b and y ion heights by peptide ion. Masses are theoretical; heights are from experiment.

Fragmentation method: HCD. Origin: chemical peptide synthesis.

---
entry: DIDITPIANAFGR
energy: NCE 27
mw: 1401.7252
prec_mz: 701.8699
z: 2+
productMz: [229.118, 232.140, 344.145, 379.209, 423.235, 450.246, 457.229, 473.759, 558.277, 564.289, 635.326, 748.410, 845.463, 946.510, 1059.595, 1174.621]
int: [17, 2, 54, 2, 13, 2, 14, 8, 22, 4, 6, 3, 100, 43, 4, 9]
assignment: ["b2", "y2", "b3", "y3", "y8^2", "y4", "b4", "y9^2", "b5", "y5", "y6", "y7", "y8", "y9", "y10", "y11"]

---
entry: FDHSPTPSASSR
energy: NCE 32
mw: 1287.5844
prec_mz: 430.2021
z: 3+
productMz: [175.119, 244.100, 262.151, 263.103, 292.627, 302.656, 343.151, 349.183, 391.677, 400.162, 420.220, 487.194, 507.252, 584.246, 604.305, 685.294]
int: [14, 2, 6, 2, 3, 40, 2, 25, 2, 20, 48, 34, 100, 5, 81, 11]
assignment: ["y1", "b4^2", "y2", "b2", "b5^2", "y6^2", "b6^2", "y3", "b7^2", "b3", "y4", "b4", "y5", "b5", "y6", "b6"]

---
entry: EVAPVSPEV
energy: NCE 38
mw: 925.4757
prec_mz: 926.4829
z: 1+
productMz: [118.086, 229.118, 247.129, 300.155, 344.182, 397.208, 431.214, 496.277, 627.335, 698.372]
int: [2, 64, 12, 8, 100, 6, 37, 1, 5, 1]
assignment: ["y1", "b2", "y2", "b3", "y3", "b4", "y4", "b5", "y6", "y7"]

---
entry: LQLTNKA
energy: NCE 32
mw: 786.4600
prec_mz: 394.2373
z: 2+
productMz: [218.150, 242.150, 332.193, 433.241, 546.325, 674.383]
int: [62, 100, 46, 53, 90, 17]
assignment: ["y2", "b2", "y3", "y4", "y5", "y6"]

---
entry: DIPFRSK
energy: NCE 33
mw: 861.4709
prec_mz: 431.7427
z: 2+
productMz: [147.113, 229.118, 317.687, 374.229, 390.246, 537.314, 634.367]
int: [3, 3, 58, 1, 5, 28, 100]
assignment: ["y1", "b2", "y5^2", "y6^2", "y3", "y4", "y5"]

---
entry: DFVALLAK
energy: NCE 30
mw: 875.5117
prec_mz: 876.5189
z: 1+
productMz: [147.113, 218.150, 263.103, 331.234, 362.171, 433.208, 444.318, 515.355, 546.292, 614.424, 659.376, 730.413, 761.492]
int: [6, 11, 21, 27, 54, 100, 19, 17, 64, 3, 18, 5, 4]
assignment: ["y1", "y2", "b2", "y3", "b3", "b4", "y4", "y5", "b5", "y6", "b6", "b7", "y7"]

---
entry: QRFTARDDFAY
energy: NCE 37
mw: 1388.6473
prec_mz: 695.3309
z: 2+
productMz: [182.081, 253.118, 285.167, 380.714, 400.187, 432.235, 438.228, 495.741, 533.283, 569.275, 604.320, 604.794, 631.302, 786.342, 857.379, 958.427, 1105.495]
int: [32, 11, 13, 10, 2, 2, 27, 100, 5, 11, 10, 17, 4, 2, 6, 9, 26]
assignment: ["y1", "y2", "b2", "b6^2", "y3", "b3", "b7^2", "b8^2", "b4", "b9^2", "b5", "b10^2", "y10^2", "y6", "y7", "y8", "y9"]

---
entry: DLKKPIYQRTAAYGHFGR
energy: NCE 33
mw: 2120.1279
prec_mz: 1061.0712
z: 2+
productMz: [175.119, 229.118, 232.140, 357.213, 379.209, 485.308, 516.268, 573.289, 582.361, 713.852, 736.353, 807.390, 818.921, 858.508, 871.970, 878.427, 882.968, 945.505, 947.016, 974.015, 979.474, 1003.558]
int: [14, 1, 8, 2, 4, 7, 4, 5, 2, 2, 2, 2, 24, 3, 4, 4, 10, 5, 4, 3, 8, 100]
assignment: ["y1", "b2", "y2", "b3", "y3", "b4", "y4", "y5", "b5", "y12^2", "y6", "y7", "y14^2", "b7", "b15^2", "y8", "y15^2", "b16^2", "y16^2", "b17^2", "y9", "y17^2"]

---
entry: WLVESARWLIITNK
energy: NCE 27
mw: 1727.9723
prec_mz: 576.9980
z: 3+
productMz: [147.113, 261.156, 300.171, 362.203, 399.239, 475.287, 557.840, 571.311, 588.372, 601.356, 665.878, 715.412, 771.954, 842.452]
int: [2, 4, 16, 6, 2, 6, 2, 36, 5, 9, 30, 100, 37, 2]
assignment: ["y1", "y2", "b2", "y3", "b3", "y4", "y9^2", "b9^2", "y5", "y10^2", "y11^2", "y12^2", "y13^2", "b7"]

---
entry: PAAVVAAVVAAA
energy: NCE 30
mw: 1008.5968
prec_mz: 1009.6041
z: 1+
productMz: [169.097, 240.134, 339.203, 438.271, 509.308, 580.345, 679.414, 778.482, 849.519]
int: [14, 8, 41, 62, 100, 99, 80, 29, 10]
assignment: ["b2", "b3", "b4", "b5", "b6", "b7", "b8", "b9", "b10"]